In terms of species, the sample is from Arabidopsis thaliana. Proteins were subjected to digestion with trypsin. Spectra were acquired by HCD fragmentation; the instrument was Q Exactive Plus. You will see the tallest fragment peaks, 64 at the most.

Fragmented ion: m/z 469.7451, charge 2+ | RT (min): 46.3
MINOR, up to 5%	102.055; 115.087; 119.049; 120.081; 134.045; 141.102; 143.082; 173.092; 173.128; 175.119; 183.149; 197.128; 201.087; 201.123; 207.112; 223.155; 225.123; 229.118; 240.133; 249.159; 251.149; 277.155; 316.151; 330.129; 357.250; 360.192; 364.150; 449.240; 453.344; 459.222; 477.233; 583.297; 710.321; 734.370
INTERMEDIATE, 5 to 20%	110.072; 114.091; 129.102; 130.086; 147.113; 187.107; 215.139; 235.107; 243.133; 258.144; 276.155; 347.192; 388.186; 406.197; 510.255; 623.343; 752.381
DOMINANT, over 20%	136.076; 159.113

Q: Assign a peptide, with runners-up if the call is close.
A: SVELYAEK
ID confidence: 99%

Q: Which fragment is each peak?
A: 102.055 immonium E, 129.102 y1-H2O, 130.086 y1-NH3, 136.076 immonium Y, 147.113 y1, 159.113 a2, 173.092 internal AE-CO, 187.107 b2, 201.087 internal AE, 201.123 internal VE-CO, 207.112 internal YA-CO, 215.139 internal EL-CO, 225.123 internal EL-H2O, 229.118 internal VE, 235.107 internal YA, 243.133 internal EL, 249.159 internal LY-CO, 258.144 y2-H2O, 276.155 y2, 277.155 internal LY, 316.151 b3, 347.192 y3, 364.150 internal YAE, 388.186 internal ELY-H2O, 406.197 internal ELY, 477.233 internal ELYA, 510.255 y4, 623.343 y5, 734.370 y6-H2O, 752.381 y6

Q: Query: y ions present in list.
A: y1, y2, y3, y4, y5 and y6.